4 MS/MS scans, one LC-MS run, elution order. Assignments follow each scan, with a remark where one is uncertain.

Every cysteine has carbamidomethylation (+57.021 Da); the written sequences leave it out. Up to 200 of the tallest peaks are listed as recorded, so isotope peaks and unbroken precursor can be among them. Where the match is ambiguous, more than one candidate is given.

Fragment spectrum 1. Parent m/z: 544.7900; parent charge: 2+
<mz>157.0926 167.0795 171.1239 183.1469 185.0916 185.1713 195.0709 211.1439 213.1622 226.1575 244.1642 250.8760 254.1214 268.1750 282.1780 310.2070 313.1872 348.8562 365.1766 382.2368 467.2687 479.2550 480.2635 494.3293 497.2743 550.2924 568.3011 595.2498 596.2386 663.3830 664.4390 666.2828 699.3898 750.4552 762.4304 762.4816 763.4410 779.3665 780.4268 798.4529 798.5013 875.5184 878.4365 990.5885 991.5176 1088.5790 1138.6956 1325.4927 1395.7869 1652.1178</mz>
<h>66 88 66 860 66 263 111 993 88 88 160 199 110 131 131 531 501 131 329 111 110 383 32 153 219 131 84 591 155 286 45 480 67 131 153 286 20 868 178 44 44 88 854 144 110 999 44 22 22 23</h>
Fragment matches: 244.1642 -> y2 +PK, 595.2498 -> y5 +PSS[Phospho], 666.2828 -> y6 +A, 779.3665 -> y7 +L, 878.4365 -> y8 +V, 991.5176 -> y9 +L, 211.1439 -> b2 +PL, 310.2070 -> b3 +V, 494.3293 -> b5 +LA, 313.1872 -> y3-H3PO4, 497.2743 -> y5-H3PO4, 568.3011 -> y6-H3PO4, 183.1469 -> a2, 167.0795 -> int. PS-H2O, 185.0916 -> int. PS, 282.1780 -> int. LAP
Peptide candidates:
1. PLVLAPSS[Phospho]PK: fairly confident, 90%
2. PLVLAPS[Phospho]SPK: doubtful, 5%
These differ only in where the modification sits.
Modified residues: phosphorylation on S8

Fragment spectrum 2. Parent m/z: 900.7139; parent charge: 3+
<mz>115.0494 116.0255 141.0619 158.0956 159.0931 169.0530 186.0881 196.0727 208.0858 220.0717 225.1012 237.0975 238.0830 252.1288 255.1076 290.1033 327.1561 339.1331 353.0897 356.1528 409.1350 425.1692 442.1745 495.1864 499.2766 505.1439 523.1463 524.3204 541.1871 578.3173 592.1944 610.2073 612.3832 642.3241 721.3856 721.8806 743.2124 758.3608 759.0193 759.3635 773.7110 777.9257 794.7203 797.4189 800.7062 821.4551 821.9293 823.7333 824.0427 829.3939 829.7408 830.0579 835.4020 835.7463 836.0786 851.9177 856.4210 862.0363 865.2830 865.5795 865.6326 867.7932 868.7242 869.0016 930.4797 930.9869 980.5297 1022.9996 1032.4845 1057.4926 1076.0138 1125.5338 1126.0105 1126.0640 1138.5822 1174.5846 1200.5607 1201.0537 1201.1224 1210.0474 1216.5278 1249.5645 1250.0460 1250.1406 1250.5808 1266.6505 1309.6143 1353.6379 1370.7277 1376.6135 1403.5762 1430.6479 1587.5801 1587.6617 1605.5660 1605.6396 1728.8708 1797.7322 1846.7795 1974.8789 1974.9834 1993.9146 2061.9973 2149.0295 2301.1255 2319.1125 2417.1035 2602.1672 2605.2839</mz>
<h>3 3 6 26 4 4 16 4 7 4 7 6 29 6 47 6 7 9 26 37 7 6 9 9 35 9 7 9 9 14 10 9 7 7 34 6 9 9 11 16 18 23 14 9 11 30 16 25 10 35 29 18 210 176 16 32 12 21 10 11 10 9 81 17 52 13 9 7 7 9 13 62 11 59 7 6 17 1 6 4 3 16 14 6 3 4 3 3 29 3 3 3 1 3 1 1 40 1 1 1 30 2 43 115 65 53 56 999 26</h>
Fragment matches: 499.2766 -> y9(2+), 578.3173 -> y11(2+) +GT, 1370.7277 -> y13 +SQ, 721.3856 -> y14(2+) +A, 777.9257 -> y15(2+) +L, 821.4551 -> y16(2+) +S, 1728.8708 -> y17 +S, 862.0363 -> y24(3+), 186.0881 -> b2 +NA, 353.0897 -> b3 +S[Phospho], 980.5297 -> y9-NH3, 1138.5822 -> y11-NH3, 1266.6505 -> y12-NH3, 255.1076 -> b3-H3PO4, 356.1528 -> b4-H3PO4, 158.0956 -> a2, 721.8806 -> y14(2+) 13C
Peptide candidates:
1. NAS[Phospho]TS[Phospho]SDM[Oxidation]SSLASQGTPSNSAPLRR as its M+2 isotope: doubtful, 30%
2. NAS[Phospho]TSS[Phospho]DM[Oxidation]SSLASQGTPSNSAPLRR as its M+2 isotope: doubtful, 25%
3. NAS[Phospho]TSSDM[Oxidation]S[Phospho]SLASQGTPSNSAPLRR as its M+2 isotope: doubtful, 15%
4. anything else: doubtful, 30%
These differ only in where the modification sits.

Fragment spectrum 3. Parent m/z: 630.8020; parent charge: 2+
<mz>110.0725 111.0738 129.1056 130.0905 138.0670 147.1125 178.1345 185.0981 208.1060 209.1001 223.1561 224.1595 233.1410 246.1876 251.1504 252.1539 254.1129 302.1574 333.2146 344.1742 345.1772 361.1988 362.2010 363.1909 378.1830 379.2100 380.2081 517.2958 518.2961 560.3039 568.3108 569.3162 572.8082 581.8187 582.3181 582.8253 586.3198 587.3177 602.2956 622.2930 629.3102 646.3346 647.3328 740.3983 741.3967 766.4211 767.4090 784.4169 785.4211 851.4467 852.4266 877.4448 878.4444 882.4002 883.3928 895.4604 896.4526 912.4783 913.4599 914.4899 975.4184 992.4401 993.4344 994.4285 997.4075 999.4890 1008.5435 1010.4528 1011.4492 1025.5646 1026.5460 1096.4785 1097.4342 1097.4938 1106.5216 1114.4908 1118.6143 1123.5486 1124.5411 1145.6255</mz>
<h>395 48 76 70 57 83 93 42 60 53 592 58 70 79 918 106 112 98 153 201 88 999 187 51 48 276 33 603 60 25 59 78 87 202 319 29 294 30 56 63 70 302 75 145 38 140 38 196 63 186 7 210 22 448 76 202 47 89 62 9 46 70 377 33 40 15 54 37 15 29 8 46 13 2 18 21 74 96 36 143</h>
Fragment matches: 147.1125 -> y1 +K, 333.2146 -> y3 +SV, 517.2958 -> y5 +PS, 882.4002 -> y8 +PTS[Phospho], 1010.4528 -> y9 +Q, 1123.5486 -> y10 +L, 251.1504 -> b2 +HL, 379.2100 -> b3 +Q, 1114.4908 -> b10, 586.3198 -> y6-H3PO4, 784.4169 -> y8-H3PO4, 912.4783 -> y9-H3PO4, 992.4401 -> y9-H2O, 993.4344 -> y9-NH3, 1025.5646 -> y10-H3PO4, 1106.5216 -> y10-NH3, 233.1410 -> b2-H2O, 361.1988 -> b3-H2O, 646.3346 -> b6-H3PO4, 997.4075 -> b9-H2O, 1096.4785 -> b10-H2O, 223.1561 -> a2, 581.8187 -> precursor-H3PO4(2+), 622.2930 -> precursor-NH3(2+), 110.0725 -> H immonium, 224.1595 -> a2 13C, 252.1539 -> b2 13C, 362.2010 -> b3-H2O 13C, 518.2961 -> y5 13C, 587.3177 -> y6-H3PO4 13C, 647.3328 -> b6-H3PO4 13C, 785.4211 -> y8-H3PO4 13C, 1011.4492 -> y9 13C
Peptide candidates:
1. HLQPTS[Phospho]PSSVK: confident, 98%
Modified residues: phosphorylation on S6

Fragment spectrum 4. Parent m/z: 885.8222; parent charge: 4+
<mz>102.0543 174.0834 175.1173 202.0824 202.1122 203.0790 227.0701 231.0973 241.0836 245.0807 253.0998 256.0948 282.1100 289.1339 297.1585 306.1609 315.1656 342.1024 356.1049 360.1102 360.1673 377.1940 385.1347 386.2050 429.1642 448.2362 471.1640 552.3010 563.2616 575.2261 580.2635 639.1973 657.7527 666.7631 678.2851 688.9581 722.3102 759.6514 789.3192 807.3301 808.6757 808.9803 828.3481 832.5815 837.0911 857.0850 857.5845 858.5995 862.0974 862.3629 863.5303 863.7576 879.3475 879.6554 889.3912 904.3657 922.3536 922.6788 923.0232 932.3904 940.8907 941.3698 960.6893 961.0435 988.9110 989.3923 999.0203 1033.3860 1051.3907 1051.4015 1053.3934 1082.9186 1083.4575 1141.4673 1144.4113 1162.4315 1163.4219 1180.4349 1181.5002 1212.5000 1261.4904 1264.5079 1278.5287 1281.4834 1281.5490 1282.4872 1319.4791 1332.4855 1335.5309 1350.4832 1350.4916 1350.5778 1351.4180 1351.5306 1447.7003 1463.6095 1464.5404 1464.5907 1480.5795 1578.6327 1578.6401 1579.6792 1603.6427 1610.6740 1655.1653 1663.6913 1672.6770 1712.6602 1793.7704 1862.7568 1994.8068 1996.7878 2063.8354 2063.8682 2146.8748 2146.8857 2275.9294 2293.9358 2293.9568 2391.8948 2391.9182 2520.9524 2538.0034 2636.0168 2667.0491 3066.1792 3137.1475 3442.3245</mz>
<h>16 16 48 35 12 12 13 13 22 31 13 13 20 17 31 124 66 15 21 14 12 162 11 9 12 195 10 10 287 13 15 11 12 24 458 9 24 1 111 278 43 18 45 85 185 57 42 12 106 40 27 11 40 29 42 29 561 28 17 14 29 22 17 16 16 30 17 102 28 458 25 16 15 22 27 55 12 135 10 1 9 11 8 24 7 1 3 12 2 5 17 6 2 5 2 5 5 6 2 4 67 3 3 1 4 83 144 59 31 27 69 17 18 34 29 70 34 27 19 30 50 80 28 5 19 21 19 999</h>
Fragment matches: 175.1173 -> y1 +R, 306.1609 -> y2 +M, 377.1940 -> y3 +A, 448.2362 -> y4 +A, 563.2616 -> y5 +D, 678.2851 -> y6 +D, 807.3301 -> y7 +E, 922.3536 -> y8 +D, 1051.4015 -> y9 +E, 1180.4349 -> y10 +E, 202.0824 -> b2 +NS, 315.1656 -> b3 +I, 386.2050 -> b4 +A, 889.3912 -> b9, 1141.4673 -> b11 +HD, 1351.5306 -> b13 +H[Oxidation]G, 289.1339 -> y2-NH3, 360.1673 -> y3-NH3, 789.3192 -> y7-H2O, 1033.3860 -> y9-H2O, 1162.4315 -> y10-H2O, 297.1585 -> b3-H2O, 102.0543 -> E immonium
Peptide candidates:
1. NSIAGHGHDHDH[Oxidation]GQDTGGSNS[Phospho]T[Phospho]EEDEDDAAMR as its M+2 isotope: leaning, 75%
2. NSIAGHGHDH[Oxidation]DHGQDTGGSNS[Phospho]T[Phospho]EEDEDDAAMR as its M+2 isotope: doubtful, 15%
These differ only in where the modification sits.

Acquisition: Sample conditions: organism: Hordeum vulgare; material: seed embryo; extract: phosphopeptide enrichment (HAMMOC). The protease here was trypsin. The experiment used TripleTOF 5600 as its mass spectrometer.